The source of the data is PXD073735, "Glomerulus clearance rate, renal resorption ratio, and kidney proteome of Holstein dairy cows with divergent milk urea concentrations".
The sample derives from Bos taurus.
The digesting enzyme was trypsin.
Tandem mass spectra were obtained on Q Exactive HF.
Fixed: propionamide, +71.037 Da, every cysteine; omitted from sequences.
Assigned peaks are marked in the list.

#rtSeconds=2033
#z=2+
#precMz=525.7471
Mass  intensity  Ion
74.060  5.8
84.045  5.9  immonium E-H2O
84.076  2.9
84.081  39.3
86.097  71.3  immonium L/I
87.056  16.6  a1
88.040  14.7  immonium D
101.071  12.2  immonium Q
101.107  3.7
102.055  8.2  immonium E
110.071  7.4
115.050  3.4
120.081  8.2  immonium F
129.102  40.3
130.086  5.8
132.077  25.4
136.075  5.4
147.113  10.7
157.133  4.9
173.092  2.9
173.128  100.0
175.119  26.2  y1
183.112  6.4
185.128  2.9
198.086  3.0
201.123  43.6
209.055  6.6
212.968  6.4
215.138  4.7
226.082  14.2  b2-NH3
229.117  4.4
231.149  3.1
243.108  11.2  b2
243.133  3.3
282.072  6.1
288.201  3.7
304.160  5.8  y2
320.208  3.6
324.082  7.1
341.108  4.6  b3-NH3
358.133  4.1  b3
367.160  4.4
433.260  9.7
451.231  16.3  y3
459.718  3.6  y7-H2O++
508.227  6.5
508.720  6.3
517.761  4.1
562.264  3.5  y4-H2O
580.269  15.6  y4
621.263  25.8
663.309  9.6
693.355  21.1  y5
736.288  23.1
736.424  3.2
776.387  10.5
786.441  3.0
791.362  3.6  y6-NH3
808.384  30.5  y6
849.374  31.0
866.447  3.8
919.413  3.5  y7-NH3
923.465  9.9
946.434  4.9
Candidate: NQDLEFER - very strong
Modified residues: none
Elemental formula: C44H67N13O17
Theoretical neutral mass: 1049.4778 Da
Error: +1.8 ppm
Matched intensity: 37%
Source protein: Cytoplasmic aconitate hydratase (ACO1, Q0VCU1)
Observed mass: 1049.480 Da
Order not fixed by the main ion series: N1-Q2